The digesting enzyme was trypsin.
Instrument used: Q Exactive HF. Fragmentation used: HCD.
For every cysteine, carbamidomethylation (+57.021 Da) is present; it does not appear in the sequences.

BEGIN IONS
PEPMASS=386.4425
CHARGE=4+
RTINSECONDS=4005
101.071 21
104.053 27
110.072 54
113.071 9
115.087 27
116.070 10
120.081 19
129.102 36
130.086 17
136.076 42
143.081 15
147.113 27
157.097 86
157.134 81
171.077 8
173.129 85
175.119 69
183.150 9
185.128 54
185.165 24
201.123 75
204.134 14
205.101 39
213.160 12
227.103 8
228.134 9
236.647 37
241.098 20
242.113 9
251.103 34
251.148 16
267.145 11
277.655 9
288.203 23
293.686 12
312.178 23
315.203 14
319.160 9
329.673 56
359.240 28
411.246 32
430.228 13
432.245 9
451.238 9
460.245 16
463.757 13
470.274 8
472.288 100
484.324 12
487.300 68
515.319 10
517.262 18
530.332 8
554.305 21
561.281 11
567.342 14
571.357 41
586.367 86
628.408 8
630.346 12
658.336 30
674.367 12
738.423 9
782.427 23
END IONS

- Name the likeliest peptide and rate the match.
  1. TMDYLHSQGVVHR, 0.99

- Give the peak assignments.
    175.119 y1+
  312.178 y2+
  411.246 y3+
  567.342 y5+
  782.427 y7+
  460.245 y8++
  451.238 y8-H2O++
  205.101 a2+
  101.071 Q immonium
  104.053 M immonium
  110.072 H immonium
  136.076 Y immonium